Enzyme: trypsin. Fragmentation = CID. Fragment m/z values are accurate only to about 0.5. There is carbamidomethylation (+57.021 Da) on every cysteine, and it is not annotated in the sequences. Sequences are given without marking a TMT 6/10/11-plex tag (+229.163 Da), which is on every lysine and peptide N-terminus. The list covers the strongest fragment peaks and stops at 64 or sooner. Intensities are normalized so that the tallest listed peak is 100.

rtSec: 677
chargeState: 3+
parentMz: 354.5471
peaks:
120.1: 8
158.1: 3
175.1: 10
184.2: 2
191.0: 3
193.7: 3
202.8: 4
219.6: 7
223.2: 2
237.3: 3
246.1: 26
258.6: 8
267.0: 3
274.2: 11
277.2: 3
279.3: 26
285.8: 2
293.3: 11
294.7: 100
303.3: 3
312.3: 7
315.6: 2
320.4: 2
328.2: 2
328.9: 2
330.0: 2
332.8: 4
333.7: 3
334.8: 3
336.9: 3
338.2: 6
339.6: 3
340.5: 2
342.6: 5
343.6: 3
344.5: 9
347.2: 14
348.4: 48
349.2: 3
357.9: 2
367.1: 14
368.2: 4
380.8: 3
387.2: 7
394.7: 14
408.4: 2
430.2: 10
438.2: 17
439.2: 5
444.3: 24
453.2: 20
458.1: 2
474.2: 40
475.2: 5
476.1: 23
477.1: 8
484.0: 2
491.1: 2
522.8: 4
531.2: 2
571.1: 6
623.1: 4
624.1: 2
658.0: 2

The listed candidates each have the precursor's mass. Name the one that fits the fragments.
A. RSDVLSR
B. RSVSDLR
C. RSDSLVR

C

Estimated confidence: confident, 98%
Peak annotations: 294.7 (b3²⁺), 348.4 (precursor-H2O³⁺), 474.2 (y4), 444.3 (b6²⁺), 394.7 (b5²⁺), 274.2 (y2), 175.1 (y1), 387.2 (y3), 475.2 (y4+i)